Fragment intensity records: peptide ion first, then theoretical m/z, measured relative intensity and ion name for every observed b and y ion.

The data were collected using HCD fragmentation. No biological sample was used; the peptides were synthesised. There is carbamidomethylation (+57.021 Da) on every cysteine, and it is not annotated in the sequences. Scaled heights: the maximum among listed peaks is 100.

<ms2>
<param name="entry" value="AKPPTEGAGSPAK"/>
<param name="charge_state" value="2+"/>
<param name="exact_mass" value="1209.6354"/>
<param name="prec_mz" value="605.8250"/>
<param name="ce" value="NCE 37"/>
<mz>147.1128 200.1394 218.1499 297.1921 315.2027 402.2347 409.2061 448.7273 457.7325 459.2562 497.2536 506.2589 530.2933 570.3064 587.3148 624.3351 716.3574 817.4050 896.4472 914.4578 993.5000 1011.5106 1064.5371</mz>
<i>9 5 2 2 10 2 1 2 21 3 7 100 2 1 7 1 6 9 3 23 2 18 1</i>
<ann>"y1" "b2" "y2" "b3" "y3" "y4" "y9²⁺" "b10²⁺" "y10²⁺" "y5" "b11²⁺" "y11²⁺" "y6" "y12²⁺" "y7" "b6" "y8" "y9" "b10" "y10" "b11" "y11" "b12"</ann>
</ms2>

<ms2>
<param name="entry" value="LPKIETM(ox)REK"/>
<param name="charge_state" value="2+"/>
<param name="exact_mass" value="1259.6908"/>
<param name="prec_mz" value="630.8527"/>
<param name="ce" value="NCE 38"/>
<mz>147.1128 211.1441 339.2391 432.2565 452.3231 461.7368 525.7842 574.3106 581.3657 680.3396 809.3822 922.4662 1050.5612</mz>
<i>20 36 71 13 22 18 45 100 7 26 76 91 36</i>
<ann>"y1" "b2" "b3" "y3" "b4" "y7²⁺" "y8²⁺" "y9²⁺" "b5" "y5" "y6" "y7" "y8"</ann>
</ms2>

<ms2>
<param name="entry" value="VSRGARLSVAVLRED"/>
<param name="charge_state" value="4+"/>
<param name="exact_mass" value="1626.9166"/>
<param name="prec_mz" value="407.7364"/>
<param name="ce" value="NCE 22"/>
<mz>134.0448 263.0874 266.6399 276.4997 316.1741 333.2016 351.6927 414.2459 419.1885 455.9528 463.7802 498.9669 499.2987 510.2900 532.2725 548.8329 631.3409 702.3781</mz>
<i>2 1 4 1 4 1 1 8 12 2 38 1 100 5 47 19 14 2</i>
<ann>"y1" "y2" "y4²⁺" "b8³⁺" "y5²⁺" "b10³⁺" "y6²⁺" "b8²⁺" "y3" "b13³⁺" "b9²⁺" "b14³⁺" "b10²⁺" "y14³⁺" "y4" "b11²⁺" "y5" "y6"</ann>
</ms2>

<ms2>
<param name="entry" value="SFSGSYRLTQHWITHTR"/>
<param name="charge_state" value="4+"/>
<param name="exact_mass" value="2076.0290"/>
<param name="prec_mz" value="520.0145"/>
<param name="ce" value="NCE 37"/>
<mz>175.1190 207.1164 235.1077 276.1666 413.2256 475.7514 514.2732 585.9728 614.9835 627.3573 806.4288 813.4366 849.9448 878.4555 921.9716 950.4955</mz>
<i>14 100 38 5 8 7 33 2 15 42 5 37 2 4 2 5</i>
<ann>"y1" "y3²⁺" "b2" "y2" "y3" "y7²⁺" "y4" "y14³⁺" "y15³⁺" "y5" "y12²⁺" "y6" "y13²⁺" "y14²⁺" "y15²⁺" "y7"</ann>
</ms2>